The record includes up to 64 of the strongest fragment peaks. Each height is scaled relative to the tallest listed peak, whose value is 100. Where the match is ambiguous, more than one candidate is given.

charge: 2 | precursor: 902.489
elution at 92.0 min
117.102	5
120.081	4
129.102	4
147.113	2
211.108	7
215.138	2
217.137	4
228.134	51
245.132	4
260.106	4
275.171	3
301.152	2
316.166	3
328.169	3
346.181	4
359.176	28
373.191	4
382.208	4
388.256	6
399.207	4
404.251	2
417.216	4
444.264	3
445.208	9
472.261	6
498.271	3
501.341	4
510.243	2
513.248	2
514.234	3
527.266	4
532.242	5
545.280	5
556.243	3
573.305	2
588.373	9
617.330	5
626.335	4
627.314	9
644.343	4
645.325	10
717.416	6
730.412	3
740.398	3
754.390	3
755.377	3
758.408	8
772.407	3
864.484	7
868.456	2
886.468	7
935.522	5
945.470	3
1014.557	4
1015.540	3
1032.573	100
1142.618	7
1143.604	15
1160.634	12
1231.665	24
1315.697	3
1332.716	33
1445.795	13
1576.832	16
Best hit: VQMLTAQPAFESLLQK
Posterior probability: 99%
Not ruled out: none
Modifications: none
Chemical formula: C81H134N20O24S
Intensity explained: 87%
From protein: Anonymous antigen-1, putative (TGME49_312630, S8ERI9)
Precursor neutral mass: 1802.963 Da
Peaks accounted for: {"y1": 147.11, "y2": 275.17, "y3": 388.26, "y4": 501.34, "y5": 588.37, "y6": 717.42, "y7": 864.48, "y8": 935.52, "y9": 1032.57, "y10": 1160.63, "y11": 1231.67, "y12": 1332.72, "y13": 1445.80, "y14": 1576.83, "b2": 228.13, "b3": 359.18, "b4": 472.26, "b5": 573.31, "b6": 644.34, "b7": 772.41, "y1-H2O": 129.10, "y9-H2O": 1014.56, "y9-NH3": 1015.54, "y10-H2O": 1142.62, "y10-NH3": 1143.60, "y12-NH3": 1315.70, "b2-NH3": 211.11, "b6-H2O": 626.34, "b6-NH3": 627.31, "b7-H2O": 754.39, "b7-NH3": 755.38, "a4": 444.26, "int LT": 215.14, "int ML-CO": 217.14, "int ML": 245.13, "int QM": 260.11, "int TAQ": 301.15, "int PAF": 316.17, "int MLT-H2O": 328.17, "int MLT": 346.18, "int QML": 373.19, "int MLTA": 417.22, "int PAFE": 445.21, "int PAFES": 532.24, "int PAFESL": 645.33, "imm F": 120.08}

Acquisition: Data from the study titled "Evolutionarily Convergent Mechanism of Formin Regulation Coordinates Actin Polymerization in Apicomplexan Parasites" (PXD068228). Origin (species): Toxoplasma gondii ME49. Sample conditions: strain: ME49; extract: in-gel tryptic digest. The proteins had been digested by trypsin. The instrument in this experiment was Orbitrap Eclipse.